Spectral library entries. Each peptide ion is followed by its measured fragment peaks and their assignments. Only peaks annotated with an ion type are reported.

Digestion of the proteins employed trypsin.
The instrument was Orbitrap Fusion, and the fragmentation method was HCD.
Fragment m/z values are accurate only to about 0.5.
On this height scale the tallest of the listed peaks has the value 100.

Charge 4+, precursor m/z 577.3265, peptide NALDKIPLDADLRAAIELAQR
883.09 [12] y16++
826.58 [100] y15++
778.06 [10] y14++
731.55 [4] y20+++
721.49 [34] y13++
707.73 [4] y19+++
670.05 [3] y18+++
664.01 [15] y12++
655.30 [6] b6
628.51 [8] y11++
616.28 [4] y5
570.74 [22] y10++
551.47 [13] y15+++
542.37 [3] b5
487.28 [7] y4
470.26 [11] y4-NH3
374.21 [7] y3
357.21 [10] y3-NH3
303.26 [3] y2
299.15 [4] b3
244.13 [9] y4++
186.09 [11] b2
175.13 [3] y1
158.05 [21] a2 or y1-NH3
Match probability: 0.99